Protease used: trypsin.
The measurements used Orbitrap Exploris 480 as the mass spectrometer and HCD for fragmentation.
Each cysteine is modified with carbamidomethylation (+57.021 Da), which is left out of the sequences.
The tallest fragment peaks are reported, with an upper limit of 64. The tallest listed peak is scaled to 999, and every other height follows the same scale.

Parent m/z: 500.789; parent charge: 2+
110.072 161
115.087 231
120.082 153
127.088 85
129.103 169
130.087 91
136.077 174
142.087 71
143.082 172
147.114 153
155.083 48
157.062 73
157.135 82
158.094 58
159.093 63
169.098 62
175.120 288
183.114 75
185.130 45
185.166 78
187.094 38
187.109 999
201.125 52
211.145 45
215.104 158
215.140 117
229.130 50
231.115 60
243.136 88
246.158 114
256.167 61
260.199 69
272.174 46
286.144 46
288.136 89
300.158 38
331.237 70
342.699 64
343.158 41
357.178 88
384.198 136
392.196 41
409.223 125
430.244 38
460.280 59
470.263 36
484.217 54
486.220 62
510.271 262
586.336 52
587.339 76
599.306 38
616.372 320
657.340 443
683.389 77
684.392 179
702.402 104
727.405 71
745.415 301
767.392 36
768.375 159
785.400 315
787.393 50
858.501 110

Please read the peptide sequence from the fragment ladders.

Neutral precursor mass: 999.563 Da, from m/z 500.789 at charge 2+.

y fragments, read from the C-terminus, starting with one water and one proton (19.018):
y1 147.114: +128.096 = K
y2 260.199: +113.085 = L/I
y3 331.237: +71.038 = A
y4 460.280: +129.043 = E
y(n) 616.372: +156.092 = possibly R, or G + V
y(n) 745.415: +129.043 = E
y(n) 858.501: +113.086 = L/I
Subtract the last y ion from the whole peptide (MH+): 142.07 = perhaps A + A

b ions, from the N-terminus, starting at a proton (1.007):
b2 143.082: +142.075 = perhaps A + A
b3 256.167: +113.085 = L/I

So far the sequence reads [142.075 Da]LE[156.092 Da]EALK, with masses in place of the unread parts. L is written for L/I.

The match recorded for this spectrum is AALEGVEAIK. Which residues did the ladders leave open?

- AA: calculated 142.074, observed 142.075
- GV: calculated 156.090, observed 156.092
Whole peptide: calculated 999.560 Da, measured 999.563.

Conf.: confident, 99%
Peak identities:
115.09	a2
129.10	y1-H2O
130.09	y1-NH3
143.08	b2
147.11	y1
256.17	b3
260.20	y2
286.14	int(EGV)
300.16	int(LEG)
331.24	y3
357.18	int(GVEA)
460.28	y4
616.37	y6
727.41	y7-H2O
745.42	y7
858.50	y8
Probable second peptide in the scan: DVQFTYAR, charge 2, m/z 500.25; its peaks: y1 175.12, b2 215.10, y2 246.16, y3 409.22, y4 510.27, y5 657.34, y6 785.40